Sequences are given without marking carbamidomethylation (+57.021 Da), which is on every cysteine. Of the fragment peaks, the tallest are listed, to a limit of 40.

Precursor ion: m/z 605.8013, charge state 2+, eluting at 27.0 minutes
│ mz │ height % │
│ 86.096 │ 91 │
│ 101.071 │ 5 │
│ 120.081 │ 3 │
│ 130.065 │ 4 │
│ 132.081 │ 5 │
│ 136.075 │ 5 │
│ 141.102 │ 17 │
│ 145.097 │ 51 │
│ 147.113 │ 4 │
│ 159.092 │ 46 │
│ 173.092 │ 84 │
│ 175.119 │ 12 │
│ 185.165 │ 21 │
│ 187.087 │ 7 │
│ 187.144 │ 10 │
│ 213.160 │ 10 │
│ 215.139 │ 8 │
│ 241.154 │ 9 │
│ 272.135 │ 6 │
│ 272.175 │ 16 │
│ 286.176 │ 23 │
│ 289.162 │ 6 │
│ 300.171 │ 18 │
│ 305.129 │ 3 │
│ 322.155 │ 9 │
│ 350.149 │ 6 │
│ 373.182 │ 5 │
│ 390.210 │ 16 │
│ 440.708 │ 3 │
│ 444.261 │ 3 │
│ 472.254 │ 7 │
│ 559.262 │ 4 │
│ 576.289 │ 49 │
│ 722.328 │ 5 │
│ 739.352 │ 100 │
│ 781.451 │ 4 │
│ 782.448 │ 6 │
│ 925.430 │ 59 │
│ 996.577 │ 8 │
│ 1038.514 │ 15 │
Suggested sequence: TALWYWTNR
ID confidence: very high, 99%
Modified residues: none | Chemical formula: C58H79N15O14 | Cleavages seen: 7 of 8 | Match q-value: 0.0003 | Order not fixed by the main ion series: T1-A2
Fragment ions: 175.119 y1 +R; 289.162 y2 +N; 390.210 y3 +T; 576.289 y4 +W; 739.352 y5 +Y; 925.430 y6 +W; 1038.514 y7 +L; 173.092 b2 +TA; 286.176 b3 +L; 472.254 b4 +W; 272.135 y2-17; 373.182 y3-17; 559.262 y4-17; 722.328 y5-17; 145.097 a2; 444.261 a4; 272.175 int(LW-28); 300.171 int(LW); 322.155 int(WY-28); 350.149 int(WY); 86.096 immonium L/I; 136.075 immonium Y; 159.092 immonium W

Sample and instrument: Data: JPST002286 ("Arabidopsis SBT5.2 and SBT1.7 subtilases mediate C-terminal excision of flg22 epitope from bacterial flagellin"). Proteolytic enzyme: trypsin. MS instrument: Q Exactive | fragmentation: HCD.